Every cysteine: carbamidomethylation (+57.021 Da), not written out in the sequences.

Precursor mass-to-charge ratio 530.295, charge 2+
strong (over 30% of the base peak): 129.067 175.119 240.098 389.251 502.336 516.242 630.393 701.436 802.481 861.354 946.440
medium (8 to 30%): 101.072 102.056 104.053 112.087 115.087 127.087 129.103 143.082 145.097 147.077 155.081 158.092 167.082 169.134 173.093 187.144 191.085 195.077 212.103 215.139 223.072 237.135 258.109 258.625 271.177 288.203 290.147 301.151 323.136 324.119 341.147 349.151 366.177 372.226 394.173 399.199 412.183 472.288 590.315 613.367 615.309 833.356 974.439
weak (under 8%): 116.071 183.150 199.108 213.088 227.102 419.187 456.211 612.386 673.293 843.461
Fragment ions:
ion	m/z
immonium Q	101.07
a1	102.06
immonium R-NH3	112.09
int. TA-CO	145.10
int. TA-H2O	155.08
y1-NH3	158.09
int. TA	173.09
y1	175.12
int. LT-CO	187.14
int. LT	215.14
b2-H2O	240.10
b2	258.11
y2-NH3	271.18
y2	288.20
int. QTA	301.15
b3-H2O	341.15
y3-NH3	372.23
y3	389.25
b4-H2O	412.18
y4	502.34
y5-H2O	612.39
y5-NH3	613.37
y5	630.39
y6	701.44
y7	802.48
Proposed sequence: EQTAQLTLR (confidence 0.99)
Modified residues: none
Molecular formula: C44H78N14O16
Calculated mass: 1058.5720 Da
Bonds covered: 7 of 8
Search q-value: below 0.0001
Source protein: Elongation factor G (fusA, A0AA87NUB7)
Protein positions: 499-507
Order not shown by the fragments: E1-Q2
Probable second peptide in the scan: ERNESGMGLVPEDR, charge 3, m/z 530.25; its peaks: y2 290.15, y3 419.19, y4 516.24, y5 615.31, b6 673.29, b8 861.35, b9 974.44

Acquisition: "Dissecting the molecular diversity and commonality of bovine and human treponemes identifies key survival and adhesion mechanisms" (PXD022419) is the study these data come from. Digest: trypsin. Instrument for these spectra: Q Exactive.